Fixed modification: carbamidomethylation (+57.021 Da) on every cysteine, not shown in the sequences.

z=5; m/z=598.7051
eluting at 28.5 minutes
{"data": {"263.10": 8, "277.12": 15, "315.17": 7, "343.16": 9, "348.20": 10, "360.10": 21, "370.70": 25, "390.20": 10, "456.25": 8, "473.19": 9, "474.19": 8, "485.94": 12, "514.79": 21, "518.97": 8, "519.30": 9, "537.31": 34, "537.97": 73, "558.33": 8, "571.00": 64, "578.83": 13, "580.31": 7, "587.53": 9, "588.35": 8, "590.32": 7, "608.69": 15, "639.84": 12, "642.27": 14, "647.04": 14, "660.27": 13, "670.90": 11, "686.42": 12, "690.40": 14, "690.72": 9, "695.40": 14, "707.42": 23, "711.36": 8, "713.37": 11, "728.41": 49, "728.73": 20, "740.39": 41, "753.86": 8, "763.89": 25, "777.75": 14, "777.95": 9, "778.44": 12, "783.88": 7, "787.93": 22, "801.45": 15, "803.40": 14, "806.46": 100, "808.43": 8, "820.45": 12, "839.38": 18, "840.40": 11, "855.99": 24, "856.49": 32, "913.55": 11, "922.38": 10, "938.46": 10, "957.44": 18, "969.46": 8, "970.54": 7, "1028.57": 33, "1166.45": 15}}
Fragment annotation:
y(5): 558.33
y(6): 695.40
y(6)++: 348.20
y(9): 1028.57
y(9)++: 514.79
y(10)++: 578.83
y(12)++: 670.90
y(13)++: 728.41
y(13)+++: 485.94
y(14)++: 777.95
y(14)+++: 518.97
y(15)++: 806.46
y(15)+++: 537.97
y(16)++: 855.99
y(16)+++: 571.00
y(17)+++: 608.69
y(18)+++: 647.04
b(4): 315.17
b(9): 922.38
b(11): 1166.45
b(7)-H2O: 642.27
int FD: 263.10
int GVDA: 343.16
int DED: 360.10
int DEDL: 473.19
y(14)+++ isotope: 519.30
y(14)++ isotope: 778.44
y(16)++ isotope: 856.49
Candidate: SVGAEDTFDEDLVGVDALKPHVHAQALR
Reliability: confident
PTMs: none
Elemental formula: C130H205N37O44
Precursor mass error: -1.7 ppm
Explained intensity: 55%
Source protein: DNA polymerase IV (dinB, A0AAE6KRW0)
Position in protein: 241-268
Taxon: Myxococcus xanthus
Neutral mass: 2988.489 Da
Order not shown by the fragments: S1-A4, E5-D9, A17-L18, P20-V22, A24-R28

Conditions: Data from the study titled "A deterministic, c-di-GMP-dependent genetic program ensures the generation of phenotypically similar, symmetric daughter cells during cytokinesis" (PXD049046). Sample organism: Myxococcus xanthus. Sample details: material: cells; treatment: biotin 100 µM and cephalexin 35 µg/ml; time: 4 h; medium: 1% CTT liquid medium; extract: streptavidin enrichment of biotinylated proteins, on-bead tryptic digest. Cleavage enzyme: trypsin. Instrument: Orbitrap Exploris 480, HCD.